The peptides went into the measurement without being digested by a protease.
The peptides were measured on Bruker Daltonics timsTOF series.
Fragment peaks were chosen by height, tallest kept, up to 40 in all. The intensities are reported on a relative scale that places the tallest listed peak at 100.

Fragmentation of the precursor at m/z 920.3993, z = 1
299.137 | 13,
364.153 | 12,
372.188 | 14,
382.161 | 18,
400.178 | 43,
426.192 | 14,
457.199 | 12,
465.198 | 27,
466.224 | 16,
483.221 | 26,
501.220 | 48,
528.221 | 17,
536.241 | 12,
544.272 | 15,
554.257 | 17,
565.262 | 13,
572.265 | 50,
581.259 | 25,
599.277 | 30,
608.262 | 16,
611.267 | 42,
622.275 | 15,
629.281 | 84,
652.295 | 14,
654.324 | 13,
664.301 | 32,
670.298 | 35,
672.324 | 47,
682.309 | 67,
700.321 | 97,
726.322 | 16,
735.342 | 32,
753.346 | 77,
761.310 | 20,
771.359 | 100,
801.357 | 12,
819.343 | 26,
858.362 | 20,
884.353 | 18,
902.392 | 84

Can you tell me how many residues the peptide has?
It has 10 residues.

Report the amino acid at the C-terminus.
Methionine, written M.

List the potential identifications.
{"TPNSTAGAAM": 0.99}

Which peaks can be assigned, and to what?
372.19 (a_4), 400.18 (b_4), 483.22 (b_5-H2O), 501.22 (b_5), 544.27 (a_6), 554.26 (b_6-H2O), 572.27 (b_6), 608.26 (y_7), 611.27 (b_7-H2O), 629.28 (b_7), 672.32 (a_8), 682.31 (b_8-H2O), 700.32 (b_8), 753.35 (b_9-H2O), 771.36 (b_9), 801.36 (y_9-H2O), 819.34 (y_9), 902.39 (precursor-H2O)

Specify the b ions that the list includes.
b4, b5, b6, b7, b8 and b9.